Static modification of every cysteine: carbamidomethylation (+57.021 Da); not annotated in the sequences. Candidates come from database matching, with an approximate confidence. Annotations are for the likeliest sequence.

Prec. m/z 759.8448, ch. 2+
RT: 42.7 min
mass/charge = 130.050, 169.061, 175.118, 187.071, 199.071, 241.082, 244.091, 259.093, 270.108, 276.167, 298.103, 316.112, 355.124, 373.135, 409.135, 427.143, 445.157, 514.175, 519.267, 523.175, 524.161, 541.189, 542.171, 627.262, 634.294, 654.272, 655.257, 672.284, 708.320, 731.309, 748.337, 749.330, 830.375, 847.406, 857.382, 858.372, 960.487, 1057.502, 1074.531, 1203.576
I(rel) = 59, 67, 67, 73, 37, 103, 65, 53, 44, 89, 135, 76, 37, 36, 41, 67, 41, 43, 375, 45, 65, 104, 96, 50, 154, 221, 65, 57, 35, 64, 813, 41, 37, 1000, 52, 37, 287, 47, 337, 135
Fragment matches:
175.118	y1+
276.167	y2+
519.267	y4+
634.294	y5+
748.337	y6+
847.406	y7+
960.487	y8+
1074.531	y9+
1203.576	y10+
187.071	b2+
316.112	b3+
445.157	b4+
672.284	b6+
731.309	y6-NH3+
830.375	y7-NH3+
1057.502	y9-NH3+
169.061	b2-H2O+
298.103	b3-H2O+
427.143	b4-H2O+
541.189	b5-H2O+
542.171	b5-NH3+
654.272	b6-H2O+
655.257	b6-NH3+
241.082	int EE-H2O
244.091	int EN
259.093	int EE
355.124	int EEN-H2O
373.135	int EEN
Shortlist:
1) EGEENLVNDGWTR	very strong
Mods: none
Formula: C63H95N19O25
Monoisotopic mass: 1517.6746 Da
Intensity explained: 90%
Cleavages seen: 10 of 12
Protein match: FAD/NAD(P)-binding domain-containing protein (SMACR_03918, A0A8S9A0K5)
Protein positions: 362-374
Stretches of unproven order: E1-G2, G10-W11

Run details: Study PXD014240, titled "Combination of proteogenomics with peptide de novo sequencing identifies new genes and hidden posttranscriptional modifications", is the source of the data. The sample comes from Sordaria macrospora. Sample details: strain: R19027 (wild type); genotype: wild type; genome: PRJNA391581; material: mycelium; time: 7 days; medium: BMM liquid medium; method: trypsin digestion, pH 8. Enzymatic digestion was performed using trypsin.